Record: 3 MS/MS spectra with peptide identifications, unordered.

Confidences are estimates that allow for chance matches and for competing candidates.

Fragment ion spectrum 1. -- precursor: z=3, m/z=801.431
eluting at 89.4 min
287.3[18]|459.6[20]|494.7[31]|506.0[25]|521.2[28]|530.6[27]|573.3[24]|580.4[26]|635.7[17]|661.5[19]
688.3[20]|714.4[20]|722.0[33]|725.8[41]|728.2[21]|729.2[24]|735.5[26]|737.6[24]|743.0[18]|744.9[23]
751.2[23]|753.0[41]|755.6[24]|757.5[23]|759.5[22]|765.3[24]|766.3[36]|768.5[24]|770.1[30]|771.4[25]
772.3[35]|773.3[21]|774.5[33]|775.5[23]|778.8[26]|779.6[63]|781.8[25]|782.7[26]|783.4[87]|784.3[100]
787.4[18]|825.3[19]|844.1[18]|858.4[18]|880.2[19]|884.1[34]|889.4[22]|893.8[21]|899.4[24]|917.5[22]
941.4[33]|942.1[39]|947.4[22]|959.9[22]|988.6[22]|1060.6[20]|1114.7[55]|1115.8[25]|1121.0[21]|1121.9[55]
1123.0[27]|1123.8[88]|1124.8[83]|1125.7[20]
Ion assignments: 573.3 (y4), 287.3 (y4^2), 688.3 (y5), 530.6 (y8^2), 778.8 (y13^2), 941.4 (y16^2), 521.2 (b2), 917.5 (b6), 988.6 (b7), 858.4 (b13^2), 1114.7 (b17^2)
Candidate peptides: {"(+304.21)-SEPLDAAIIEEELDELRR": "probable, 90%"}
Intensity explained: 15%
Protein: Nesprin-1 (SYNE1, Q8NF91)
Observed mass: 2401.271 Da
Residues whose order the peaks leave open: S1-E2, P3-D5, I8-E10, E11-L13, E15-R17

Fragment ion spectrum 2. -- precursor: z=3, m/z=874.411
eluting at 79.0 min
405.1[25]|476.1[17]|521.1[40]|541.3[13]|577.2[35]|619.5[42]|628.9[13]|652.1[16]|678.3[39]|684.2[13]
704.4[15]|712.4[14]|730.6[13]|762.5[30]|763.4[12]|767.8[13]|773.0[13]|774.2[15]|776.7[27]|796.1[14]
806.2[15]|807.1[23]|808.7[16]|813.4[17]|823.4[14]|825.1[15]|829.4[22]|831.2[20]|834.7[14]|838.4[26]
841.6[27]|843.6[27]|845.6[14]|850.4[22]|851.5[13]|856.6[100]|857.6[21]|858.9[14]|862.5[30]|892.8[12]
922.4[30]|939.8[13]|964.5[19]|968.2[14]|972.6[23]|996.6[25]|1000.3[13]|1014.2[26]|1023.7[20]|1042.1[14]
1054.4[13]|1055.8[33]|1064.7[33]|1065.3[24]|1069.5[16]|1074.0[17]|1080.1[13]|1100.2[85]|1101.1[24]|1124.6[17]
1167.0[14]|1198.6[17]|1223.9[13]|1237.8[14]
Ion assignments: 405.1 (y3), 476.1 (y4), 577.2 (y5), 678.3 (y6), 922.4 (y8), 1069.5 (y9), 1198.6 (y10), 813.4 (y14^2), 762.5 (b4), 996.6 (b6), 1124.6 (b7), 619.5 (b8^2), 712.4 (b10^2), 850.4 (b12^2), 972.6 (b14^2), 1074.0 (b16^2), 841.6 (b12-18^2), 1064.7 (b16-18^2), 1100.2 (b17-18^2), 763.4 (b4 isotope)
Candidate peptides: {"(+304.21)-NTEISFQLGEEFDETTADDR": "confident, 99%"}
Intensity explained: 38%
Protein: Fatty acid-binding protein, brain (FABP7, O15540)
Observed mass: 2620.211 Da
Residues whose order the peaks leave open: N1-I4, S5-F6, G9-E10, D13-E14, D18-R20

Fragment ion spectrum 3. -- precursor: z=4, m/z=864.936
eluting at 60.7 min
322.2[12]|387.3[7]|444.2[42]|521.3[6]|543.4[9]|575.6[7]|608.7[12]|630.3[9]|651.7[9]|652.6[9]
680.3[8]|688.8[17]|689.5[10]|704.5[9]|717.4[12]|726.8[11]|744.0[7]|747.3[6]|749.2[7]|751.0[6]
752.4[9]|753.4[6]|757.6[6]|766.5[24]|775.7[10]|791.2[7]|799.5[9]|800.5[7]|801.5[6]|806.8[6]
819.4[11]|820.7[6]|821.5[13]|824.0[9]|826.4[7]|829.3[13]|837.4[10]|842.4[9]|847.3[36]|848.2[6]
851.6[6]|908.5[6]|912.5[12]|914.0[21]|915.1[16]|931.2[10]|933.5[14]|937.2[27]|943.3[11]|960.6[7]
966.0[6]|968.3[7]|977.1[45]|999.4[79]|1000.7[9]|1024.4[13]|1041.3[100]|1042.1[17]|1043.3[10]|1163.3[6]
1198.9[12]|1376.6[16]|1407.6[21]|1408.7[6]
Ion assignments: 387.3 (y3), 444.2 (y4), 543.4 (y5), 630.3 (y6), 933.5 (y9), 1376.6 (y13), 688.8 (y13^2), 521.3 (b2), 575.6 (b5^2), 704.5 (b7^2), 912.5 (b11^2), 977.1 (b12^2), 1041.3 (b13^2), 1163.3 (b15^2), 1198.9 (b16^2), 744.0 (y14-18^2), 717.4 (b4 or y7)
Candidate peptides: {"(+304.21)-SEPVK(+304.21)EESSELEQPFAQDTSSVGPDR": "confident, 99%"}
Intensity explained: 36%
Observed mass: 3455.715 Da
Residues whose order the peaks leave open: S1-E2, P3-K5, S8-L11, P14-F15, D18-S20, P24-R26

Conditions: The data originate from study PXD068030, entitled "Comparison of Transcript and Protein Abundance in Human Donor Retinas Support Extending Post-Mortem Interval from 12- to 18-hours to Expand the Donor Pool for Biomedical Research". The analysed material came from Homo sapiens. Sample conditions: material: retina (macular punch inferior to fovea); mixed in multiplex: post-mortem interval 12 h and 18 h, 7 donors; fraction: high pH fraction 17% acetonitrile. enzyme=trypsin. The spectra come from Orbitrap Eclipse, and fragmentation was by CID. The fragment scans are low resolution (about ±0.5 m/z).